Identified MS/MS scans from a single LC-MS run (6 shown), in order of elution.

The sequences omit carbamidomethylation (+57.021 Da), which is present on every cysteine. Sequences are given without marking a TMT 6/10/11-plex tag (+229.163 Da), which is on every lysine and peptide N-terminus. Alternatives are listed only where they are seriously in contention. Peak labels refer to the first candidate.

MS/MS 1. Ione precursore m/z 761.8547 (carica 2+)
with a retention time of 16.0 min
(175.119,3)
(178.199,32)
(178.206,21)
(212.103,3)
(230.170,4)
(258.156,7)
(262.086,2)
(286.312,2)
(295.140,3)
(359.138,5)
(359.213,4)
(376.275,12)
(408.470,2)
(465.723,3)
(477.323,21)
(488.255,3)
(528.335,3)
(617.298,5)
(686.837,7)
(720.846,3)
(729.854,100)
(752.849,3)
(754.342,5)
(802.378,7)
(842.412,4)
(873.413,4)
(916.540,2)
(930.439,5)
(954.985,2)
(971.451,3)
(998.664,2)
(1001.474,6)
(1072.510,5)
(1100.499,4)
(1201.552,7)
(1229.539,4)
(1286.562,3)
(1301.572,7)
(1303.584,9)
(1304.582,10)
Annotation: y1 +R (175.119) | b1 +E (359.213) | b2 +E (488.255) | b3 +E (617.298) | b5 +GQ (802.378) | b6 +A (873.413) | b7 +G (930.439) | b8 +A (1001.474) | b9 +A (1072.510) | b10 +E (1201.552) | y2-CH4SO (258.156) | y9-CH4SO (842.412) | y10-CH4SO (971.451) | y11-CH4SO (1100.499) | precursor-CH4SO²⁺ (729.854) | precursor-H2O²⁺ (752.849) | cleaved tag (230.170)
Assignment: EEEGQAGAAEM[+15.9949]R (probable)

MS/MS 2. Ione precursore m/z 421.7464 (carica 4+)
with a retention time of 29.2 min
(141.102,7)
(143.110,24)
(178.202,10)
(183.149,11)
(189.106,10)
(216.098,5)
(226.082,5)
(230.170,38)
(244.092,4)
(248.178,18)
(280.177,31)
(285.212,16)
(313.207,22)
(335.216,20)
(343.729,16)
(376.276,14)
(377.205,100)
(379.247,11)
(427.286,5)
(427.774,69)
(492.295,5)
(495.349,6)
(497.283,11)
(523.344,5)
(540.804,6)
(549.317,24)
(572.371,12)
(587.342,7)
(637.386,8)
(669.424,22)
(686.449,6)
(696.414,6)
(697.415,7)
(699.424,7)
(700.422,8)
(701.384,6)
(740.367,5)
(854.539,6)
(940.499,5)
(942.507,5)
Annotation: y1 +K (376.276) | y4 +PGR (686.449) | y4²⁺ (343.729) | y5²⁺ +A (379.247) | y6 +P (854.539) | y6²⁺ (427.774) | y7²⁺ +E (492.295) | y8²⁺ +N (549.317) | b1 +M[+15.9949] (377.205) | b3 +PI (587.342) | b4 +N (701.384) | y3-NH3 (572.371) | y4-NH3 (669.424) | y4-NH3²⁺ (335.216) | y8-NH3²⁺ (540.804) | b3-CH4SO (523.344) | b4-CH4SO (637.386) | internal NE-CO (216.098) | internal NE-H2O (226.082) | internal NE (244.092) | cleaved tag (230.170)
Assignment: M[+15.9949]PINEPAPGRK (secure)

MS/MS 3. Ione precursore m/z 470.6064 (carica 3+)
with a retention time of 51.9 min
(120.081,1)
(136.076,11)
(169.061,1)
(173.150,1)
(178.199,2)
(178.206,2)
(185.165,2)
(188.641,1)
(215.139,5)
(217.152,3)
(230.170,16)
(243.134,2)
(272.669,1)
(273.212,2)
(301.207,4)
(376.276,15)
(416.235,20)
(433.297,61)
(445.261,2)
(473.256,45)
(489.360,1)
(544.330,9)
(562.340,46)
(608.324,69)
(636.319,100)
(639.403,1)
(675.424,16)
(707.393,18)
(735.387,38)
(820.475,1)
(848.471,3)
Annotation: y1 +K (376.276) | y1²⁺ (188.641) | y2 +G (433.297) | y2²⁺ (217.152) | y3 +E (562.340) | y4 +L (675.424) | b1 +A (301.207) | b2 +D (416.235) | b3 +G (473.256) | b4 +Y (636.319) | b5 +V (735.387) | b6 +L (848.471) | y3-H2O (544.330) | y3-H2O²⁺ (272.669) | a1 (273.212) | a3 (445.261) | a4 (608.324) | a5 (707.393) | a6 (820.475) | internal LE-CO (215.139) | internal LE (243.134) | imm Y (136.076) | cleaved tag (230.170)
Assignment: ADGYVLEGK (secure)

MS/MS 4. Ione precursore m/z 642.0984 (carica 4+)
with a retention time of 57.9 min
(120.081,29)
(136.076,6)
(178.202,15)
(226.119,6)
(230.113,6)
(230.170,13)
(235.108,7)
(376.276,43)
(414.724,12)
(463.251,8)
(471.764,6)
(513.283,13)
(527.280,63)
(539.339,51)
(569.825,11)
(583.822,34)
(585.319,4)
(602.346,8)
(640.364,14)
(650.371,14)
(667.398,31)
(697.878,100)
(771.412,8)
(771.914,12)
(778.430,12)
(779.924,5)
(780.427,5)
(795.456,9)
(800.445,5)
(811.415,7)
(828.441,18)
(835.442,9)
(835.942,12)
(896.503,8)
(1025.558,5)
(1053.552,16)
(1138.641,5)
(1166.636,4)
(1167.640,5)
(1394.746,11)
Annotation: y1 +K (376.276) | y2 +Y (539.339) | y3 +Q (667.398) | y4 +Q (795.456) | y5 +T (896.503) | b3 +RSE (602.346) | b5 +PE (828.441) | b5²⁺ (414.724) | b6²⁺ +P (463.251) | b7 +Q (1053.552) | b7²⁺ (527.280) | b8 +I (1166.636) | b8²⁺ (583.822) | b9²⁺ +L (640.364) | b10 +D (1394.746) | b10²⁺ (697.878) | b11²⁺ +F (771.412) | b12²⁺ +Q (835.442) | y3-NH3 (650.371) | y4-NH3 (778.430) | b3-NH3 (585.319) | b5-NH3 (811.415) | a5 (800.445) | a7 (1025.558) | a8 (1138.641) | internal PQ (226.119) | internal QT (230.113) | imm F (120.081) | imm Y (136.076) | cleaved tag (230.170) | b11²⁺ isotope (771.914) | b12²⁺ isotope (835.942) | b8 isotope (1167.640)
Assignment: RSEPEPQILDFQTQQYK (secure)

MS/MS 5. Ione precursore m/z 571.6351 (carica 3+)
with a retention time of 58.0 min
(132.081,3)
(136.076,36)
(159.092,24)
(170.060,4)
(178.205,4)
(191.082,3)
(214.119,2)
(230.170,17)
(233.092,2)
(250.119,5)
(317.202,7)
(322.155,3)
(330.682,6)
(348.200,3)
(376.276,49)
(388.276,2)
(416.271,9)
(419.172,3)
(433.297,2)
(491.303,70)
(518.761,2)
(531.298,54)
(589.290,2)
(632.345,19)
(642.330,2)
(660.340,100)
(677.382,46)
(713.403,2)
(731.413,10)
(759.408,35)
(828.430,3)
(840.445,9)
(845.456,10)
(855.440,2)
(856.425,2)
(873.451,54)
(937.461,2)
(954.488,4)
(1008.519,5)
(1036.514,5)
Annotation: y1 +K (376.276) | y2 +D (491.303) | y3 +W (677.382) | y4 +Y (840.445) | y5 +N (954.488) | b1 +S (317.202) | b2 +V (416.271) | b3 +D (531.298) | b4 +E (660.340) | b5 +V (759.408) | b6 +N (873.451) | b7 +Y (1036.514) | y3-NH3²⁺ (330.682) | y5-NH3 (937.461) | b4-H2O (642.330) | b6-H2O (855.440) | b6-NH3 (856.425) | a2 (388.276) | a4 (632.345) | a5 (731.413) | a6 (845.456) | a7 (1008.519) | internal VN (214.119) | imm Y (136.076) | imm W (159.092) | cleaved tag (230.170)
Assignment: SVDEVNYWDK (secure)

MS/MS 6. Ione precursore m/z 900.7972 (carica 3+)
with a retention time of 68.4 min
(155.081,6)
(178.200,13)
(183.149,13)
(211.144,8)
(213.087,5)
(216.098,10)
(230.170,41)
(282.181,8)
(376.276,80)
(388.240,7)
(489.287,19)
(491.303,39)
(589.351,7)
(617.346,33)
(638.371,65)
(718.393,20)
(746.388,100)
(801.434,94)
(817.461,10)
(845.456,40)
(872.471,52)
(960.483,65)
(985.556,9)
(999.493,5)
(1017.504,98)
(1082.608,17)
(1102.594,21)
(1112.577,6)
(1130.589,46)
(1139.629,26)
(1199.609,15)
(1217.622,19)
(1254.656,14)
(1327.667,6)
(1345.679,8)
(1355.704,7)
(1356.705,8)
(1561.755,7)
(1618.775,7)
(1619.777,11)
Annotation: y1 +K (376.276) | y2 +D (491.303) | y3 +F (638.371) | y4 +Y (801.434) | y5 +A (872.471) | y6 +L (985.556) | y7 +P (1082.608) | y8 +G (1139.629) | y9 +D (1254.656) | y10 +T (1355.704) | b2 +GT (388.240) | b3 +T (489.287) | b4 +Q (617.346) | b5 +E (746.388) | b6 +V (845.456) | b7 +D (960.483) | b8 +G (1017.504) | b9 +L (1130.589) | b10 +S (1217.622) | b11 +Q (1345.679) | b13 +TD (1561.755) | b14 +G (1618.775) | b8-H2O (999.493) | b9-H2O (1112.577) | b10-H2O (1199.609) | b11-H2O (1327.667) | a4 (589.351) | a5 (718.393) | a6 (817.461) | a9 (1102.594) | internal GP (155.081) | internal PL-CO (183.149) | internal PL (211.144) | internal SQ (216.098) | internal PLA (282.181) | cleaved tag (230.170) | y10 isotope (1356.705) | b14 isotope (1619.777)
Assignment: GTTQEVDGLSQTDGPLAYFDK (secure)

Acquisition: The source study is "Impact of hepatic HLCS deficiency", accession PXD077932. Origin (species): Mus musculus. Conditions of this sample: run type: fraction series; material: liver; genotype: Hlcs floxed; time: 24 h fasted; tmt mix: eGFP-injected control and iCre-injected Hlcs liver knockout; fraction: 13. The protease used was trypsin. Peptides were fragmented with HCD and the spectra were recorded on Orbitrap Fusion Lumos.